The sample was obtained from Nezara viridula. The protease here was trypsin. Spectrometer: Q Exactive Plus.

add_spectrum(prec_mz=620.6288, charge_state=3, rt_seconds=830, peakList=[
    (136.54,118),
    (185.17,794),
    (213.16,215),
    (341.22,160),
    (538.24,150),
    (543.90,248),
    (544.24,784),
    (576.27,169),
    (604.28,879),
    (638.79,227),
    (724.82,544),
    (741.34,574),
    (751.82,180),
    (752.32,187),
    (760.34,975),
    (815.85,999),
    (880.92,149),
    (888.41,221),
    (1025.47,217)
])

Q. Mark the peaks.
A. a2 185.17 | b2 213.16 | b3 341.22 | y5 604.28 | y10++ 638.79 | y12++ 724.82 | y6 741.34 | y13-NH3++ 751.82 | y13-NH3++ iso1 752.32 | y13++ 760.34 | y14-NH3++ 815.85 | y15++ 880.92 | y7 888.41 | y8 1025.47

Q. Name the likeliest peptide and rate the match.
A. VLQAGDNHHFHPTC[+57.0215]AR
Confidence in the match: near certain, 99%
Other candidates: none

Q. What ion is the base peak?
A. The ion observed at m/z 815.85 is y14-NH3++. It represents the last 14 residues (QAGDNHHFHPTCAR), charge 2+ after loss of ammonia.

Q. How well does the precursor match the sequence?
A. Theoretical m/z 620.6288; mass error 0.0 ppm.

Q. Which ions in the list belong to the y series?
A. y5, y6, y7, y8, y10, y12, y13 and y15.